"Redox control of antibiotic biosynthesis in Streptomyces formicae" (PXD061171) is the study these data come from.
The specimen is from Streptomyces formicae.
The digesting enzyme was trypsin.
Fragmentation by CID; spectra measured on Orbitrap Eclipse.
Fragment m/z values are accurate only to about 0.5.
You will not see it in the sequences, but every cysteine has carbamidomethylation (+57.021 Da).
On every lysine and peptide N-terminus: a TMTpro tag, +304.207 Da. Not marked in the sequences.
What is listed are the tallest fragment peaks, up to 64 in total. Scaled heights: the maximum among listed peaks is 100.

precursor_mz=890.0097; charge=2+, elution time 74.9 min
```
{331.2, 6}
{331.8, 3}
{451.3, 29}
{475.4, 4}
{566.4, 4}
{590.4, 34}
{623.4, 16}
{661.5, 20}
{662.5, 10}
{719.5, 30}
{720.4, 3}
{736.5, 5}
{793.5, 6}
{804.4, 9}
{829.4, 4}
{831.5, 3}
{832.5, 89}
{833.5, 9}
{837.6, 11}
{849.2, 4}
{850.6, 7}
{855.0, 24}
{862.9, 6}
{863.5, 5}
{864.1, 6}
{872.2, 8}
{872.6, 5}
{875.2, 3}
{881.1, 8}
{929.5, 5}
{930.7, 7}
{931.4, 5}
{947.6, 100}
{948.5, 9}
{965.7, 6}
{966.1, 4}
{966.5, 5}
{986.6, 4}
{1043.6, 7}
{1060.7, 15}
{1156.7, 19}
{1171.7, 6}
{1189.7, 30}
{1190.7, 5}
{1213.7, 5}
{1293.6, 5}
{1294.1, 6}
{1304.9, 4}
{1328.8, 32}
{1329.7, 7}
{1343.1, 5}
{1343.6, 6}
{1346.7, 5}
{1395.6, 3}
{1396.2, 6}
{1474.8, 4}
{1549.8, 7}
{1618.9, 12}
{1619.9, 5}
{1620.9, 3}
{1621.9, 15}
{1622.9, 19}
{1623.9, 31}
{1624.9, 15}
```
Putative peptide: GLDELPGGIGDK
ID confidence: near certain
Chemical formula: C66[13C]14H133N15[15N]4O25
Calculated monoisotopic mass: 1778.0071 Da
Error: -1.3 ppm
Intensity explained: 61%
Backbone bonds with an ion: 10 of 11
Source protein: Integral membrane protein (KY5_1711, A0A291Q4V2)
Residues the ladder does not order: G1-L2
Ion assignments: y1 at 451.3, b2 at 475.4, y2 at 566.4, b3 at 590.4, y3 at 623.4, b4 at 719.5, b4+i at 720.4, y4 at 736.5, y5 at 793.5, a5 at 804.4, b5 at 832.5, y6 at 850.6, precursor-H2O²⁺ at 881.1, y7-NH3 at 930.7, y7 at 947.6, y7+i at 948.5, b7 at 986.6, y8 at 1060.7, b9 at 1156.7, y9-H2O at 1171.7, y9 at 1189.7, y9+i at 1190.7, b10 at 1213.7, y10 at 1304.9, b11 at 1328.8, b11+i at 1329.7